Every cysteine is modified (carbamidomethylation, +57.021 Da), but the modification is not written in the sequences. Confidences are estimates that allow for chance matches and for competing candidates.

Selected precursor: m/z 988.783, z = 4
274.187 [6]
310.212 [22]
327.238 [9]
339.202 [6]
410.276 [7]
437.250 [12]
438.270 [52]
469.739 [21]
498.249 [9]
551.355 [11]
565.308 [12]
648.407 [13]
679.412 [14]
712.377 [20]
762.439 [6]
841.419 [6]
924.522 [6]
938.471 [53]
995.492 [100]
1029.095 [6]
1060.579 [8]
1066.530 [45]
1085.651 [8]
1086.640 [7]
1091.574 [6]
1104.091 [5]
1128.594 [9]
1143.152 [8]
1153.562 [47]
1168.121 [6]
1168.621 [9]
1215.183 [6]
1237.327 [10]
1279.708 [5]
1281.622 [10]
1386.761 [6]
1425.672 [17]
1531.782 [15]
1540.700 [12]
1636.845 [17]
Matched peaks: 274.187 = y2 +VR, 437.250 = y3 +Y, 565.308 = y4 +Q, 712.377 = y5 +F, 841.419 = y6 +E, 938.471 = y7 +P, 469.739 = y7 2+, 995.492 = y8 +G, 498.249 = y8 2+, 1066.530 = y9 +A, 1153.562 = y10 +S, 1281.622 = y11 +Q, 1425.672 = y13 +GS, 1540.700 = y14 +D, 1531.782 = y29 2+, 1636.845 = y31 2+ +PL, 1091.574 = y31 3+, 1237.327 = y35 3+, 339.202 = b3 +LQP, 438.270 = b4 +V, 551.355 = b5 +L, 679.412 = b6 +Q, 410.276 = a4, 310.212 = int PVL, 648.407 = int PVLQPL
Candidates:
#1 LQPVLQPLPSPGVGGKRDVVFLIDGSQSAGPEFQYVR at M+1 [almost certain, 99%]
PTMs: none | Molecular formula: C180H284N48O52 | Matched intensity: 84% | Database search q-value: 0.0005 | Protein: Collagen alpha-3(VI) chain (COL6A3, P12111) | Protein's organism: Homo sapiens | Precursor neutral mass: 3951.103 Da (M+1 peak) | Order not fixed by the main ion series: L1-Q2, P7-L8, P9-I23, G25-S26, V36-R37

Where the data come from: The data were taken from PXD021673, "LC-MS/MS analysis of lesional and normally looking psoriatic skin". The material is from Homo sapiens. Experimental condition: material: healthy skin; clinical group: healthy volunteer. The proteins underwent trypsin digestion. Instrument and fragmentation method: Q Exactive, HCD.